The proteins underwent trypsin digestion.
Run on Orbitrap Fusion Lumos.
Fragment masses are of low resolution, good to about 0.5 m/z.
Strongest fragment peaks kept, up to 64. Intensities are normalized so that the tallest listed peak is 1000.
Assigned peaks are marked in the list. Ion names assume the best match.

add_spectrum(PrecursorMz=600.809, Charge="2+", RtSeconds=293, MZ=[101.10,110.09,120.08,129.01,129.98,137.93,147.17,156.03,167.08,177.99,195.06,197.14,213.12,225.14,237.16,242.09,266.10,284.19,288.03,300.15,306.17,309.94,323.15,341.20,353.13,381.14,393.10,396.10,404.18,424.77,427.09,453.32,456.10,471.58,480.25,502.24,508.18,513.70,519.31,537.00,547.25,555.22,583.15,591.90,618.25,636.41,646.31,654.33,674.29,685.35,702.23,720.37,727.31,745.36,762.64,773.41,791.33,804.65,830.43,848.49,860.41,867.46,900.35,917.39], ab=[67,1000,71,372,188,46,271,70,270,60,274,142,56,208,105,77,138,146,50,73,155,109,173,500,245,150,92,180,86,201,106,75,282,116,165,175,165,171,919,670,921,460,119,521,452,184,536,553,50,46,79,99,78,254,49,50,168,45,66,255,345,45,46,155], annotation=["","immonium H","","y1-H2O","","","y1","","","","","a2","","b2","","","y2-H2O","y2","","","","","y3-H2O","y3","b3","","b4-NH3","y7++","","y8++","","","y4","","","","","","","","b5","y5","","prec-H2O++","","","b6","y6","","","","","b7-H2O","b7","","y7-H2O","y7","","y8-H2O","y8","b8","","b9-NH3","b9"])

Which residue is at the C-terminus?
K, lysine.

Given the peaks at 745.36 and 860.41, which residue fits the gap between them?
Between the peaks lies a gap of 115.05, matching aspartate (D), for which the residue mass is 115.03.

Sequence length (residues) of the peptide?
Residue count: 11.

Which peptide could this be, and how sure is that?
(-17.03)-QLQGHVVDGHK (very high, 99%)